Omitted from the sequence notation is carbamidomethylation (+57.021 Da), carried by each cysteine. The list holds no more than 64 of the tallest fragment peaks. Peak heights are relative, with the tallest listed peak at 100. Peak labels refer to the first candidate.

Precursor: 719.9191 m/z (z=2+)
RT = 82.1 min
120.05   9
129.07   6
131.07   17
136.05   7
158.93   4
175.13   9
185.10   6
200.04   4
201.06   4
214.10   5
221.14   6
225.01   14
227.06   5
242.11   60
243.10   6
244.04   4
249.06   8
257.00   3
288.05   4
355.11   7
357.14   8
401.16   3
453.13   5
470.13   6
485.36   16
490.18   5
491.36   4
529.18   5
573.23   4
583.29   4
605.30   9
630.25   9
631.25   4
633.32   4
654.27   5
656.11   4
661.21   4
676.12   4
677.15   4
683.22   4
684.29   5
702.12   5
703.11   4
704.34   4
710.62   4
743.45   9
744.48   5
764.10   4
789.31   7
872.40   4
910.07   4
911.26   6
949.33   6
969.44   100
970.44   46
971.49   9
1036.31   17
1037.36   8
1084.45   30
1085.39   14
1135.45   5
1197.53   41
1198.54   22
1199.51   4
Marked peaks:
175.13  y1 +R
288.05  y2 +L
401.16  y3 +I
529.18  y4 +Q
630.25  y5 +T
743.45  y6 +L
872.40  y7 +E
969.44  y8 +P
485.36  y8++
1084.45  y9 +D
1197.53  y10 +L
242.11  b2 +LQ
355.11  b3 +L
470.13  b4 +D
225.01  b2-NH3
453.13  b4-NH3
214.10  a2
631.25  y5 isotope
744.48  y6 isotope
970.44  y8 isotope
1085.39  y9 isotope
1198.54  y10 isotope
Interpretation: LQLDPELTQILR (near certain)
PTMs: none
Elemental formula: C64H111N17O20
Precursor mass error: +3.1 ppm
Explained intensity: 63%
Bond coverage: 10 of 11
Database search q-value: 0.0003
Protein: Angiotensin-converting enzyme (A0A913XTC7)
Taxon: Exaiptasia diaphana
Precursor neutral mass: 1437.824 Da

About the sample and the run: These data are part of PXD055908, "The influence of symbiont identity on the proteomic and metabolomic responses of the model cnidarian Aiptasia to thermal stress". The sample comes from Exaiptasia diaphana. Sample conditions: material: host tissue fraction (symbionts removed). For digestion, trypsin was used. MS/MS on Orbitrap Fusion Lumos, fragmentation by HCD. Expect fragment mass errors of up to 0.5 m/z.